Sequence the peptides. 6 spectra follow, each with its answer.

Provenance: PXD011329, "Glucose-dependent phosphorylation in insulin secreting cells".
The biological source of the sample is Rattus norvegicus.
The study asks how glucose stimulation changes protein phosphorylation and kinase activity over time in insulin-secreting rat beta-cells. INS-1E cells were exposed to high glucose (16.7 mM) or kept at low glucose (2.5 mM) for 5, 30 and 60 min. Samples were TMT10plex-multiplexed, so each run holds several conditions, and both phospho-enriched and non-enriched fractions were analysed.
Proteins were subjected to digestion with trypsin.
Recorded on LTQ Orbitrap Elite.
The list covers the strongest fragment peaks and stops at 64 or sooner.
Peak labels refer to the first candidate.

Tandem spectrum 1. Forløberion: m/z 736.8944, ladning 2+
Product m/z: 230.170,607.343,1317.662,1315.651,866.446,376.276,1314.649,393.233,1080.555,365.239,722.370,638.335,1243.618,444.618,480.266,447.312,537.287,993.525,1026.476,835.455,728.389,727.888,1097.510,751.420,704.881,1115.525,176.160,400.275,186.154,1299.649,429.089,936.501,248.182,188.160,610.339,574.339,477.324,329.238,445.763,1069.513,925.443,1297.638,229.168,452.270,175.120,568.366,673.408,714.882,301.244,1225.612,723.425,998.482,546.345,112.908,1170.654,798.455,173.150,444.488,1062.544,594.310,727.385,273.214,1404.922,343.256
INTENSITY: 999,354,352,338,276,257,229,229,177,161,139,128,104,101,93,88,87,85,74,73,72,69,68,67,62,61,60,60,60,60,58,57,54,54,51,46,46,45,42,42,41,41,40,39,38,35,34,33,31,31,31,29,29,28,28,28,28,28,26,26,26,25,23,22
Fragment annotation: 230.170 is cleaved tag, 607.343 is y3, 866.446 is b6, 376.276 is y1, 393.233 is b1, 1080.555 is y8, 365.239 is a1, 722.370 is y4, 638.335 is b4, 480.266 is b2, 447.312 is y2, 537.287 is b3, 993.525 is y7, 1026.476 is b7, 835.455 is y5, 728.389 is parent-H2O²⁺+i, 727.888 is parent-H2O²⁺, 1097.510 is b8, 751.420 is b5, 936.501 is y6, 610.339 is a4, 1069.513 is a8, 452.270 is a2, 723.425 is a5, 998.482 is a7, 1062.544 is y8-H2O
Peptide: (tmt)-YSGTLDC(cam)AK(tmt) (99%)

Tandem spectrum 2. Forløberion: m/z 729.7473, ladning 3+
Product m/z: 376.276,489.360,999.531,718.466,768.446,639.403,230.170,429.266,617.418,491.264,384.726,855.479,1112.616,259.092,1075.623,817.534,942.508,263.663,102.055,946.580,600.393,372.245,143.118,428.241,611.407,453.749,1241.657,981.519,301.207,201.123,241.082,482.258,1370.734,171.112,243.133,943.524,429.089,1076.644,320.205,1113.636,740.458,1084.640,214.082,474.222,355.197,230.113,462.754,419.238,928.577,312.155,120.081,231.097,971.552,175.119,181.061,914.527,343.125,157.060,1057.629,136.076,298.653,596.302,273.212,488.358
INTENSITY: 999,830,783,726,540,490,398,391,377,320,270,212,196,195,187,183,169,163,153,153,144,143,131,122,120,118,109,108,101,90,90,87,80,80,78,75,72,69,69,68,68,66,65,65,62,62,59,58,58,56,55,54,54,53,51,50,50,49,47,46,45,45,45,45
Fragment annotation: 376.276 is y1, 489.360 is y2, 999.531 is b9, 718.466 is y4, 768.446 is b6, 639.403 is b5, 230.170 is cleaved tag, 429.266 is b3, 617.418 is y3, 855.479 is b7, 1112.616 is b10, 259.092 is internal EE, 1075.623 is y7, 817.534 is y5, 942.508 is b8, 102.055 is immonium E, 946.580 is y6, 600.393 is y3-NH3, 372.245 is b2, 143.118 is internal GI-CO, 611.407 is a5, 1241.657 is b11, 981.519 is b9-H2O, 301.207 is b1, 201.123 is internal VT, 241.082 is internal EE-H2O, 171.112 is internal GI, 243.133 is internal LE, 230.113 is internal TQ, 231.097 is internal EE-CO, 273.212 is a1
Peptide: (tmt)-AAGPLESSGIEEVTQLK(tmt) (99%)

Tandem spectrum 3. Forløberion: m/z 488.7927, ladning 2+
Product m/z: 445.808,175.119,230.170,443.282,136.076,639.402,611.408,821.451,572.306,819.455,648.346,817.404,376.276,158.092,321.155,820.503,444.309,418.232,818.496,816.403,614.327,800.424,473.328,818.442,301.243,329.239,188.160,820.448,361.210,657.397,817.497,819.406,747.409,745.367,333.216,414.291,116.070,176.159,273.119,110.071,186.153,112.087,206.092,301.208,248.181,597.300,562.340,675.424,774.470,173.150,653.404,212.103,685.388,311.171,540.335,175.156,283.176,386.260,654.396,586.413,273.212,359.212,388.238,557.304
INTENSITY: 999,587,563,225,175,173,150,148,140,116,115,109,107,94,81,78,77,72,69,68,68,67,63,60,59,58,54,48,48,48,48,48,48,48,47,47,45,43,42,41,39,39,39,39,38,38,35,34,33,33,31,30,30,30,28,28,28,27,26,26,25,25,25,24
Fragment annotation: 175.119 is y1, 230.170 is cleaved tag, 443.282 is b3, 136.076 is immonium Y, 639.402 is b5, 611.408 is a5, 648.346 is y6, 158.092 is y1-NH3, 321.155 is y2-NH3, 301.243 is a1, 329.239 is b1, 112.087 is immonium R-NH3, 212.103 is internal GGP, 311.171 is internal GGPV, 540.335 is b4, 386.260 is b2
Peptide: (tmt)-VGGPVYR (99%)

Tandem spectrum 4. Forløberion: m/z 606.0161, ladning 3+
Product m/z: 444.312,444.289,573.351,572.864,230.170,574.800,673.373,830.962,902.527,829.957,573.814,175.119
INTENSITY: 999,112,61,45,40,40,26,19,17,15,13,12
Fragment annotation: 230.170 is cleaved tag, 673.373 is b4, 902.527 is y6, 175.119 is y1
Peptide: (tmt)-NTVELQPESGK(tmt)R (90%)

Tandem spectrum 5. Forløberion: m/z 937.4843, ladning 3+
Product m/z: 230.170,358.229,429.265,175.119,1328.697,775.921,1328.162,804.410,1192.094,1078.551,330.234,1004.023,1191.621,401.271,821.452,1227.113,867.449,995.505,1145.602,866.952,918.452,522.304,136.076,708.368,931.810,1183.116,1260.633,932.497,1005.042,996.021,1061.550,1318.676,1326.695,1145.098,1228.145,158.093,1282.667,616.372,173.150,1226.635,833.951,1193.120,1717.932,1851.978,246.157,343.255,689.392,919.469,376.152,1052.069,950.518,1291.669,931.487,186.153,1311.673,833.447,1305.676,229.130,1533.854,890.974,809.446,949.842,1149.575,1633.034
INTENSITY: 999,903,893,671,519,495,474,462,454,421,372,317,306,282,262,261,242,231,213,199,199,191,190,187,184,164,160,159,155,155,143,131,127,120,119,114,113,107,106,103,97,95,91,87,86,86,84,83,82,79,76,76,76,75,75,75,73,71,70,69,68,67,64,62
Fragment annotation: 230.170 is cleaved tag, 358.229 is b1, 429.265 is b2, 175.119 is y1, 775.921 is y11²⁺, 804.410 is b5, 1078.551 is y9, 330.234 is a1, 1004.023 is y15²⁺, 401.271 is a2, 821.452 is y7, 1227.113 is y19²⁺, 867.449 is b11²⁺+i, 995.505 is b13²⁺, 866.952 is b11²⁺, 918.452 is b6, 522.304 is y4, 136.076 is immonium Y, 708.368 is y6, 931.810 is parent-NH3³⁺, 932.497 is y8-H2O, 1061.550 is y16²⁺, 1318.676 is b19²⁺, 158.093 is y1-NH3, 833.951 is y12²⁺+i, 246.157 is y2, 689.392 is b4, 376.152 is internal PYD, 931.487 is parent-H2O³⁺, 833.447 is y12²⁺, 229.130 is y2-NH3, 809.446 is b10²⁺
Peptide: (tmt)-QAPYDNLNDK(tmt)DQELGEYLAR (99%)

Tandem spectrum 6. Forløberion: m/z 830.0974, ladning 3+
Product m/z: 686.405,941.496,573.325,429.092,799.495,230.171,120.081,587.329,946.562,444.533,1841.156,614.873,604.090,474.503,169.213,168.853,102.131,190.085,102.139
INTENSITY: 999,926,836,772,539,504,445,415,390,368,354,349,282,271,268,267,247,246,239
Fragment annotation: 686.405 is b5, 941.496 is y9, 573.325 is b4, 799.495 is b6, 230.171 is cleaved tag, 120.081 is immonium F, 587.329 is y6, 946.562 is b7
Peptide: (tmt)-AASNIIFSNGDLDPWAGGGIQR (90%)